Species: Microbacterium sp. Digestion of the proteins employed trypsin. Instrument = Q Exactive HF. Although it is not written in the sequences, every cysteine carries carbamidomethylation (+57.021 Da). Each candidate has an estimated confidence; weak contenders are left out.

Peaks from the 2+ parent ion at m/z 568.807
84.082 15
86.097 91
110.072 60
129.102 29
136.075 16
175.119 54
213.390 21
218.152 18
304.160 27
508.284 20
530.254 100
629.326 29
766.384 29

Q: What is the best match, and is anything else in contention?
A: ISGLHVPEER
Reliability: high, 99%
Alternative assignments: n/a

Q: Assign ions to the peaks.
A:
| m/z | ion |
|---|---|
| 530.254 | y4+ |
| 86.097 | immonium L/I |
| 110.072 | immonium H |
| 175.119 | y1+ |
| 629.326 | y5+ |
| 766.384 | y6+ |
| 304.160 | y2+ |
| 508.284 | b5+ |

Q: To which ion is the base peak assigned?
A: m/z 530.254 is due to y4+, that is, the last 4 residues (PEER), charge 1+.

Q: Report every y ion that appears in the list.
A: y1, y2, y4, y5 and y6.